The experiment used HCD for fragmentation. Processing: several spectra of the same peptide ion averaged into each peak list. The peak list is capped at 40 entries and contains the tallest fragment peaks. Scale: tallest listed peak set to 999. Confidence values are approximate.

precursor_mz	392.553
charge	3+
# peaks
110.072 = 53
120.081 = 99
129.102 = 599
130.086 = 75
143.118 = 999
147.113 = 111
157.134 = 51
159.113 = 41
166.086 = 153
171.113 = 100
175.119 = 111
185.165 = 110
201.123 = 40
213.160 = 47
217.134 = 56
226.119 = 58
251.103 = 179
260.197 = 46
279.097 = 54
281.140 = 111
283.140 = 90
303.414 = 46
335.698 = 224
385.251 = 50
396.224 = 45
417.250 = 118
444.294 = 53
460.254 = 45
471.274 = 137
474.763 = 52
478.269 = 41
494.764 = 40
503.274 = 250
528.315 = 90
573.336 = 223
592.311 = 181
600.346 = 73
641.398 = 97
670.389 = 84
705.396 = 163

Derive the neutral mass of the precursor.
The m/z less the proton mass (1.00728), all multiplied by 3, is 1174.637 Da.

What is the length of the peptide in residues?
11 residues long.

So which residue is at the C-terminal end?
K, lysine.

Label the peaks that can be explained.
147.113 y1 +K, 260.197 y2 +L, 478.269 y4 +AM[+15.9949], 592.311 y5 +N, 705.396 y6 +I, 417.250 y7(2+) +K, 474.763 y8(2+) +D, 503.274 y9(2+) +G, 171.113 b2 +GI, 129.102 y1-H2O, 130.086 y1-NH3, 460.254 y4-H2O, 528.315 y5-CH4SO, 641.398 y6-CH4SO, 385.251 y7-CH4SO(2+), 471.274 y9-CH4SO(2+), 494.764 y9-NH3(2+), 143.118 a2

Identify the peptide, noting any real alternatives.
GIGDKINAM[+15.9949]LK
Chance of being right: 99%

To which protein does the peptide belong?
DNA-directed RNA polymerase subunit beta (rpoB, P0A8V2), residues 1123 to 1133.

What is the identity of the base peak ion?
The peak at m/z 143.118 comes from a2, that is, the first 2 residues (GI), charge 1+, minus CO.